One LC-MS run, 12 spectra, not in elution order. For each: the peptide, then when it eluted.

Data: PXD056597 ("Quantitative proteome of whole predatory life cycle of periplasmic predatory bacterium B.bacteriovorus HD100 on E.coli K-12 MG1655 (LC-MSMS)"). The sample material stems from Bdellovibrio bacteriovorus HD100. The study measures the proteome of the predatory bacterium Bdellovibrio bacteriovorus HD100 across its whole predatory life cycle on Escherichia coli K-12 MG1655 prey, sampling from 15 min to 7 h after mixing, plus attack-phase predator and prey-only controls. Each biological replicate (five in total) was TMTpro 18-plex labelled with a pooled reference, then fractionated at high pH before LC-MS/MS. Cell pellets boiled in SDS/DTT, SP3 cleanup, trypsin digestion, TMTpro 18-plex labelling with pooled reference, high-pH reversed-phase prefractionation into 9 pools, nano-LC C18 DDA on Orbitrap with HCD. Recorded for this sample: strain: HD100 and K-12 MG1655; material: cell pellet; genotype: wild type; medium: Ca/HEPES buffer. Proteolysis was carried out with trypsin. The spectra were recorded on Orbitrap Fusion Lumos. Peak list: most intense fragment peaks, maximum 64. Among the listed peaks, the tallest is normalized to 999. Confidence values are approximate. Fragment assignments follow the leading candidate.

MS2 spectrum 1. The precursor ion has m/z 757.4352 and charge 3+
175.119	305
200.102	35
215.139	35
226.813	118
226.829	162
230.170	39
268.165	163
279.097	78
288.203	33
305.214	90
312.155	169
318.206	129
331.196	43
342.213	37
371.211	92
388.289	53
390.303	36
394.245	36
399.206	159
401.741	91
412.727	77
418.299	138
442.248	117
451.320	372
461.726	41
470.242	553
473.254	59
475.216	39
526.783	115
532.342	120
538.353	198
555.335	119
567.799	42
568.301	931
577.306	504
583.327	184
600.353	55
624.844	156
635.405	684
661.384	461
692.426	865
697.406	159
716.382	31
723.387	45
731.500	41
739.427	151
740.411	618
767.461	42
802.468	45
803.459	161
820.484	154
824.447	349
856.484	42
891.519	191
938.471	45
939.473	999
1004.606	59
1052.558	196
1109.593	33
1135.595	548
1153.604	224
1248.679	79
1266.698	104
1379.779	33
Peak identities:
200.102 → internal-AQ
215.139 → internal-IT
279.097 → internal-YD
305.214 → whole tag
318.206 → y3^2+
390.303 → a1
401.741 → y5-H2O^2+
418.299 → b1
451.320 → y1
532.342 → b2
538.353 → y2
635.405 → y3
661.384 → b3
692.426 → y4
802.468 → y5-H2O
803.459 → y5-NH3
820.484 → y5
824.447 → b4
891.519 → y6
939.473 → b5
1004.606 → y7
1052.558 → b6
1135.595 → b7-H2O
1153.604 → b7
1248.679 → b8-H2O
1266.698 → b8
1379.779 → b9
Hits:
* (tmtpro)-INEYDITLLAQGPSK(tmtpro) (very strong)
RT: 82.8 min

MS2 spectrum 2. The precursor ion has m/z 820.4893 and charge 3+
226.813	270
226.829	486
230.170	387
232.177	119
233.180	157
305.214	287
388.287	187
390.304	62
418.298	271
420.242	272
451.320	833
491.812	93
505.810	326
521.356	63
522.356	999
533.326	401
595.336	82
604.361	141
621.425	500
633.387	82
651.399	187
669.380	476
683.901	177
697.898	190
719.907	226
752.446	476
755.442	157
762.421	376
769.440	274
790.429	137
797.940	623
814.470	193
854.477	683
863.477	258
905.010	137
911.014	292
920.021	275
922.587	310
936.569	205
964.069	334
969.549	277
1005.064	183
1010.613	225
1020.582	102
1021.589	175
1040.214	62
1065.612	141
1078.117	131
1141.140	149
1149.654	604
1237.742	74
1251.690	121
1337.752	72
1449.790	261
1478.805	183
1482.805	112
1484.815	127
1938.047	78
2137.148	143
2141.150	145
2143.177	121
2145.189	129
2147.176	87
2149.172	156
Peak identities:
305.214 → whole tag
390.304 → a1
418.298 → b1
451.320 → y1
522.356 → y2
533.326 → b2
604.361 → b3
621.425 → y3
669.380 → b7^2+
719.907 → b8^2+
769.440 → b9^2+
790.429 → b5
854.477 → b11-H2O^2+
863.477 → b11^2+
911.014 → b12-H2O^2+
920.021 → b12^2+
922.587 → y6
964.069 → y13^2+
969.549 → b13^2+
1005.064 → b14^2+
1021.589 → y14^2+
1237.742 → y9
1337.752 → b7
Hits:
* (tmtpro)-LDAGEK(tmtpro)DTVTSIVAK(tmtpro) (very strong)
Probable co-eluting peptide: (tmtpro)-DTGK(tmtpro)PTWEALTEAK(tmtpro) (3+, m/z 820.47): y3 651.399, y4 752.446, y6 936.569, b4 1010.613, y7 1065.612, y8 1251.690, y10 1449.790, b12 1938.047
RT: 69.4 min

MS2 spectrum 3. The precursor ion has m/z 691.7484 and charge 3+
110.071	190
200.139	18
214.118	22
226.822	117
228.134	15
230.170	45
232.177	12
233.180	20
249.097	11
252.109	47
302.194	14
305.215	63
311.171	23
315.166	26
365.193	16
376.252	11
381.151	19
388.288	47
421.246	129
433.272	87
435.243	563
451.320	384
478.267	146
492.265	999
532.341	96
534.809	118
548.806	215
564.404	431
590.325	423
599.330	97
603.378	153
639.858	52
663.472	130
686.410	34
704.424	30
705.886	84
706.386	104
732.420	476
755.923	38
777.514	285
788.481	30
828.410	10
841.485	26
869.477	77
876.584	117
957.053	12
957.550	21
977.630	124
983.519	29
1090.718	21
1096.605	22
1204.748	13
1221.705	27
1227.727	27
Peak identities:
110.071 → immonium H
200.139 → internal-NI-CO
214.118 → internal-VN
228.134 → internal-NI
252.109 → internal-HN
305.215 → whole tag
315.166 → internal-TVN
365.193 → internal-HNI
381.151 → internal-EHN
433.272 → b1
435.243 → b5^2+
451.320 → y1
492.265 → b6^2+
532.341 → b2
548.806 → b7^2+
564.404 → y2
590.325 → b8-H2O^2+
599.330 → b8^2+
603.378 → b3
639.858 → b9-H2O^2+
663.472 → y3
704.424 → a4
705.886 → b10^2+
706.386 → b10^2+ M+1
732.420 → b4
777.514 → y4
841.485 → a5
869.477 → b5
876.584 → y5
977.630 → y6
983.519 → b6
1090.718 → y7
1096.605 → b7
1204.748 → y8
Hits:
* (tmtpro)-QVAEHNITVNVLK(tmtpro) (very strong)
RT: 62.2 min

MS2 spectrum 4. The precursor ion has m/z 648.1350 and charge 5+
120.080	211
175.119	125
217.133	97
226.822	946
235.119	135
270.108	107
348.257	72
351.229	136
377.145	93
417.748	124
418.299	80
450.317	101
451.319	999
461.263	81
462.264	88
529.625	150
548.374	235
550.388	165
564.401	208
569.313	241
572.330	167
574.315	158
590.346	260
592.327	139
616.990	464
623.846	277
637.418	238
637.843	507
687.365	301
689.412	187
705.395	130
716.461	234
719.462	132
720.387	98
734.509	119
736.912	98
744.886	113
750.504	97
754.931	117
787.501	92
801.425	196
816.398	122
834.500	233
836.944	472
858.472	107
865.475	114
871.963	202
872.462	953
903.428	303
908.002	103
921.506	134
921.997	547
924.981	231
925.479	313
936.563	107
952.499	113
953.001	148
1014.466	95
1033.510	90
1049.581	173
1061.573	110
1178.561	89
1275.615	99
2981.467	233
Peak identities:
120.080 → immonium F
175.119 → y1
377.145 → internal-NFD
462.264 → b6^2+
529.625 → b12^3+
569.313 → b8^2+
572.330 → y4
590.346 → b3
616.990 → b14^3+
637.843 → b9^2+
689.412 → b4
736.912 → b11^2+
816.398 → y6
903.428 → y7
924.981 → b14^2+
925.479 → b14^2+ M+1
1014.466 → y8-NH3
1178.561 → y9
1275.615 → y10
Hits:
* (tmtpro)-GLDVPHVDHVVNFDLPFQSEDFLHR (very strong)
RT: 84.7 min

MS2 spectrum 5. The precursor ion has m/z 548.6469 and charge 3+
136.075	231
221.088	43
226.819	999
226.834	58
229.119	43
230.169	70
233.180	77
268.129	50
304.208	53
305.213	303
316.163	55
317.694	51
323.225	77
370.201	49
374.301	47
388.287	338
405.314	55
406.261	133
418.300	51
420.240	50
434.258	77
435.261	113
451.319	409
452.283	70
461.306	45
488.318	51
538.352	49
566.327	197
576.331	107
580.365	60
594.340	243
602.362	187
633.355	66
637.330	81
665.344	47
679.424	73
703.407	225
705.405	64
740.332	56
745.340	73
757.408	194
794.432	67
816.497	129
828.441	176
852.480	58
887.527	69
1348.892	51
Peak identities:
136.075 → immonium Y
305.213 → whole tag
406.261 → b1
435.261 → y8-H2O^2+
488.318 → y4
594.340 → b3
602.362 → y5
703.407 → y6
757.408 → b4
816.497 → y7
828.441 → b5
887.527 → y8
Hits:
* (tmtpro)-TSTYALTNVTLR (very strong)
RT: 65.1 min

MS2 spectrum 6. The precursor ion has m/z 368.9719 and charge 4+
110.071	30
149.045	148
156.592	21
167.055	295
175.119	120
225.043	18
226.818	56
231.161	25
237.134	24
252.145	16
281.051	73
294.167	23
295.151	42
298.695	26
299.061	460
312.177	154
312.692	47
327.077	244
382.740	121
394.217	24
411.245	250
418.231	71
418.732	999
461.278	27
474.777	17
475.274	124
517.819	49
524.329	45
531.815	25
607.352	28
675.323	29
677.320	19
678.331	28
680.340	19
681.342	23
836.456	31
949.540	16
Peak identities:
110.071 → immonium H
156.592 → y2^2+
175.119 → y1
231.161 → b1^2+
237.134 → internal-VH
294.167 → y2-H2O
295.151 → y2-NH3
312.177 → y2
312.692 → b2^2+
394.217 → y3-NH3
411.245 → y3
418.732 → b4^2+
475.274 → b5^2+
524.329 → y4
531.815 → b6^2+
607.352 → b2-NH3
836.456 → b4
949.540 → b5
Hits:
* (tmtpro)-RYPDLIVHR (very strong)
RT: 48.5 min

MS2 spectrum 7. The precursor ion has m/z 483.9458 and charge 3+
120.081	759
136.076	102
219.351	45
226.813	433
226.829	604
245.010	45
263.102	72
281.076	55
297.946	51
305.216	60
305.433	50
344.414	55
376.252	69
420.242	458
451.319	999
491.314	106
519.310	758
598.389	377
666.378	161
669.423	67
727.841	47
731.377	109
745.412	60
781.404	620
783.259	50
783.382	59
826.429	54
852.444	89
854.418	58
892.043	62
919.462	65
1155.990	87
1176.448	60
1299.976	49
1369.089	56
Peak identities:
120.081 → immonium F
263.102 → internal-FD
305.216 → whole tag
420.242 → b1
451.319 → y1
491.314 → a2
519.310 → b2
598.389 → y2
666.378 → b3
669.423 → y3
781.404 → b4
852.444 → b5
Hits:
* (tmtpro)-DVFDAFK(tmtpro) (very strong)
RT: 79.9 min

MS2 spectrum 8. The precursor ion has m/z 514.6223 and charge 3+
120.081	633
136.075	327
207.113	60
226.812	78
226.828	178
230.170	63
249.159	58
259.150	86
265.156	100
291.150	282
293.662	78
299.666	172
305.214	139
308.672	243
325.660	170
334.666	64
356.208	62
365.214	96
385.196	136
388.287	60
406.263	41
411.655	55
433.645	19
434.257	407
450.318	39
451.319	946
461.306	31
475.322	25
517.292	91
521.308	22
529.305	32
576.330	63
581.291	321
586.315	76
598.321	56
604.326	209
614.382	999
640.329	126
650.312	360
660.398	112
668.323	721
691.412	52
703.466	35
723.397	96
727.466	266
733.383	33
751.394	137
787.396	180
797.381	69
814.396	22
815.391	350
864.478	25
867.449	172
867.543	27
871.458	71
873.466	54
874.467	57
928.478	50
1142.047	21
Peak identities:
120.081 → immonium F
136.075 → immonium Y
305.214 → whole tag
406.263 → a1
434.257 → b1
451.319 → y1
517.292 → b2-CH4SO
581.291 → b2
604.326 → b3-CH4SO
614.382 → y2
640.329 → a3
650.312 → b3-H2O
668.323 → b3
727.466 → y3
751.394 → b4-CH4SO
787.396 → a4
797.381 → b4-H2O
815.391 → b4
864.478 → b5-CH4SO
928.478 → b5
Hits:
* (tmtpro)-EM(ox)SFLYK(tmtpro) (very strong)
RT: 64.3 min

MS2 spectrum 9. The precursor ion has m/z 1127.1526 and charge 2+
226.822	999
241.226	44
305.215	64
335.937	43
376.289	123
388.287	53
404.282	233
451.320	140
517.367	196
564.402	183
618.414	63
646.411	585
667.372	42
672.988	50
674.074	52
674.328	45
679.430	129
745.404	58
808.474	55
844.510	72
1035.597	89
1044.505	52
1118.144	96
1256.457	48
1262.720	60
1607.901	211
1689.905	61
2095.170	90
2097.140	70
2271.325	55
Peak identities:
305.215 → whole tag
376.289 → a1
404.282 → b1
451.320 → y1
517.367 → b2
564.402 → y2
618.414 → a3
646.411 → b3
679.430 → y3
808.474 → y4
844.510 → b5
1035.597 → y6
1118.144 → precursor-H2O^2+
1262.720 → y9
1607.901 → y12
1689.905 → b13
Hits:
* (tmtpro)-VLEPTFGGINLEDIK(tmtpro) (very strong)
RT: 88.1 min

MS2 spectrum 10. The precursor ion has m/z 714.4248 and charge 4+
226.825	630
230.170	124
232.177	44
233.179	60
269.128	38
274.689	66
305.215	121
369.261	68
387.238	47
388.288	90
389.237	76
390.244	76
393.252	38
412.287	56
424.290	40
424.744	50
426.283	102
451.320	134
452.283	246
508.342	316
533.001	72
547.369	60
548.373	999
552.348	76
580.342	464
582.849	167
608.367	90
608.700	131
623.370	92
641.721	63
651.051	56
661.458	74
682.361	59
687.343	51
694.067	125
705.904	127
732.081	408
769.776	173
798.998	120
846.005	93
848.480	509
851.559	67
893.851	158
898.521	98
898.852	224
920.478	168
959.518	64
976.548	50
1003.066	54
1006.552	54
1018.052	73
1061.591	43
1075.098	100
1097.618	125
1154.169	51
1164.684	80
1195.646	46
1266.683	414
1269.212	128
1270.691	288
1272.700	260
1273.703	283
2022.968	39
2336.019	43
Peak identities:
274.689 → y2^2+
305.215 → whole tag
369.261 → b1^2+
426.283 → b2^2+
451.320 → y1
533.001 → b6^3+
548.373 → y2
582.849 → b5^2+
608.367 → b8^3+
608.700 → b8^3+ M+1
651.051 → b9^3+
661.458 → y3
694.067 → b10^3+
732.081 → b11^3+
769.776 → b12^3+
798.998 → b6^2+
846.005 → y9^2+
851.559 → b2
1097.618 → b11^2+
1154.169 → b12^2+
1164.684 → b5
Hits:
* (tmtpro)-K(tmtpro)NPTDK(tmtpro)PEQENIPK(tmtpro) (very strong)
RT: 48.4 min

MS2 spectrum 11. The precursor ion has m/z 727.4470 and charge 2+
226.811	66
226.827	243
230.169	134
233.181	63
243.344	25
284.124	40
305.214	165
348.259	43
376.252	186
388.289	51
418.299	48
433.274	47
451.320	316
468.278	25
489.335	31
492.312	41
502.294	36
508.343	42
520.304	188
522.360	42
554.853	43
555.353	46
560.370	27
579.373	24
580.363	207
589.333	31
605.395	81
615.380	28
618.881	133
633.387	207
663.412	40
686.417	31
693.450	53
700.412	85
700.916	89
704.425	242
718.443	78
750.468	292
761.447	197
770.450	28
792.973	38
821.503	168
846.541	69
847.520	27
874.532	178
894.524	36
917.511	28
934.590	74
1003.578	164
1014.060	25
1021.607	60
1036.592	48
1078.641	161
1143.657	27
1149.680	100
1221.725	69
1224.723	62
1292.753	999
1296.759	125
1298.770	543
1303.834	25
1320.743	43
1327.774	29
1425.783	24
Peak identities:
305.214 → whole tag
348.259 → a1
376.252 → b1
433.274 → b2
451.320 → y1
492.312 → a3
502.294 → b3-H2O
520.304 → b3
580.363 → y2
605.395 → a4
615.380 → b4-H2O
633.387 → b4
686.417 → b5-H2O
693.450 → y3
704.425 → b5
718.443 → precursor-H2O^2+
750.468 → y4
761.447 → b6
821.503 → y5
846.541 → a7
874.532 → b7
934.590 → y6
1003.578 → b8
1078.641 → y8
Hits:
* (tmtpro)-AGSLAGIEK(tmtpro) (very strong)
RT: 58.7 min

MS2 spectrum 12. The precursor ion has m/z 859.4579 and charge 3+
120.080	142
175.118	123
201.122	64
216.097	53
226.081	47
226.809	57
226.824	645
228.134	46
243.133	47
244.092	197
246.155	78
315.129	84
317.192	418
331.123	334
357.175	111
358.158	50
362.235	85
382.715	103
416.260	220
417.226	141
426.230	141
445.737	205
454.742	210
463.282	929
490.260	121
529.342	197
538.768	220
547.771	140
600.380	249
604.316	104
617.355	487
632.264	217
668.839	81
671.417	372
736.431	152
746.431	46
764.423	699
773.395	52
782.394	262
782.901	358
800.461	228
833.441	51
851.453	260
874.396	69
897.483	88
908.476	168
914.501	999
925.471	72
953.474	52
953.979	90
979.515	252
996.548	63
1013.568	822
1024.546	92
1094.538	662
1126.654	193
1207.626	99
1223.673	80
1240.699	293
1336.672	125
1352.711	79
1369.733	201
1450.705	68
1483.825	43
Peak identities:
120.080 → immonium F
175.118 → y1
216.097 → internal-SGA
226.081 → internal-EN-H2O
228.134 → internal-NL
243.133 → internal-LE
244.092 → internal-EN
246.155 → y2
315.129 → internal-NEA
317.192 → y3
331.123 → internal-SGAD
357.175 → internal-LEN
358.158 → internal-DLE
362.235 → b1
416.260 → y4
463.282 → b2
529.342 → y5
600.380 → y6
617.355 → b4
671.417 → y7
736.431 → a5
764.423 → b5
800.461 → y8
833.441 → b6-H2O
851.453 → b6
897.483 → y9-NH3
908.476 → b7
914.501 → y9
979.515 → b8
996.548 → y10-NH3
1013.568 → y10
1094.538 → b9
1126.654 → y11
1207.626 → b10
1223.673 → y12-NH3
1240.699 → y12
1336.672 → b11
1352.711 → y13-NH3
1369.733 → y13
1450.705 → b12
Hits:
* (tmtpro)-GTPGFSGADLENLVNEAALVAAR (very strong)
RT: 91.8 min